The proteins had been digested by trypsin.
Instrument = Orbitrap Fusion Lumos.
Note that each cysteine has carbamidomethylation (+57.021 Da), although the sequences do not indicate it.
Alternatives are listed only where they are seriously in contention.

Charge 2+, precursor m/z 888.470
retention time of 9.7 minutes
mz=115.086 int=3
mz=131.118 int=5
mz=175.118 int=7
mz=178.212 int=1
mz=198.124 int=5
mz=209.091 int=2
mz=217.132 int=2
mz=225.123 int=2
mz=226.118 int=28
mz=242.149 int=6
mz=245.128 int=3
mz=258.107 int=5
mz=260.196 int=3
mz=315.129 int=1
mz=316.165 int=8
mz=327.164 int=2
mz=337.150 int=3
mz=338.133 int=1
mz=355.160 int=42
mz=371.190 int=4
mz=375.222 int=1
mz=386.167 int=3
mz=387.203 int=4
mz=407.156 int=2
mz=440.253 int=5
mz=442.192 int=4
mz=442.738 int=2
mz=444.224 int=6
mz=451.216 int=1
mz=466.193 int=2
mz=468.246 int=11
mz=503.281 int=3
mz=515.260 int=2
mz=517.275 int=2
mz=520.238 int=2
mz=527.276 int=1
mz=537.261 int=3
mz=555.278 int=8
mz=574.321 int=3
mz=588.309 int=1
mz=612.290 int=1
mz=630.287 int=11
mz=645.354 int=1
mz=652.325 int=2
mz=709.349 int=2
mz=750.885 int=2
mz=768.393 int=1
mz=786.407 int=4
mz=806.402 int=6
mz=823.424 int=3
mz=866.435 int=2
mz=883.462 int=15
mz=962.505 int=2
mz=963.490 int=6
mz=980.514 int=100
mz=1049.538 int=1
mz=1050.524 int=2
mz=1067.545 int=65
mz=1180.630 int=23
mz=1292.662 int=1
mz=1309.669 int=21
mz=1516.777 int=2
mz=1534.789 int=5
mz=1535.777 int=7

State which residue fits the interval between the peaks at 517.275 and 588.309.
Subtraction gives 71.034, which matches the residue mass of alanine (A) (71.037).

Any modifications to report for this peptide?
Nope.

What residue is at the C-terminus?
Arginine, written R.

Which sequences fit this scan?
LQPQEISPPPTANLDR
Chance of being right: 99%

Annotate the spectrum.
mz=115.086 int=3 unknown
mz=131.118 int=5 unknown
mz=175.118 int=7 y1
mz=178.212 int=1 unknown
mz=198.124 int=5 int(QP-CO)
mz=209.091 int=2 unknown
mz=217.132 int=2 unknown
mz=225.123 int=2 b2-NH3
mz=226.118 int=28 int(QP)
mz=242.149 int=6 b2
mz=245.128 int=3 unknown
mz=258.107 int=5 int(QE)
mz=260.196 int=3 unknown
mz=315.129 int=1 unknown
mz=316.165 int=8 unknown
mz=327.164 int=2 unknown
mz=337.150 int=3 int(PQE-H2O)
mz=338.133 int=1 unknown
mz=355.160 int=42 int(PQE)
mz=371.190 int=4 int(QEI)
mz=375.222 int=1 unknown
mz=386.167 int=3 unknown
mz=387.203 int=4 unknown
mz=407.156 int=2 unknown
mz=440.253 int=5 unknown
mz=442.192 int=4 unknown
mz=442.738 int=2 unknown
mz=444.224 int=6 unknown
mz=451.216 int=1 unknown
mz=466.193 int=2 unknown
mz=468.246 int=11 int(PQEI)
mz=503.281 int=3 unknown
mz=515.260 int=2 unknown
mz=517.275 int=2 y4
mz=520.238 int=2 unknown
mz=527.276 int=1 unknown
mz=537.261 int=3 unknown
mz=555.278 int=8 int(PQEIS)
mz=574.321 int=3 unknown
mz=588.309 int=1 y5
mz=612.290 int=1 unknown
mz=630.287 int=11 unknown
mz=645.354 int=1 unknown
mz=652.325 int=2 int(PQEISP)
mz=709.349 int=2 unknown
mz=750.885 int=2 unknown
mz=768.393 int=1 y7-H2O
mz=786.407 int=4 y7
mz=806.402 int=6 unknown
mz=823.424 int=3 unknown
mz=866.435 int=2 y8-NH3
mz=883.462 int=15 y8
mz=962.505 int=2 y9-H2O
mz=963.490 int=6 y9-NH3
mz=980.514 int=100 y9
mz=1049.538 int=1 y10-H2O
mz=1050.524 int=2 y10-NH3
mz=1067.545 int=65 y10
mz=1180.630 int=23 y11
mz=1292.662 int=1 unknown
mz=1309.669 int=21 y12
mz=1516.777 int=2 y14-H2O
mz=1534.789 int=5 y14
mz=1535.777 int=7 unknown

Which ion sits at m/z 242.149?
m/z 242.149, ion b2, the first 2 residues (LQ), charge 1+.

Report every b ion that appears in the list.
b2.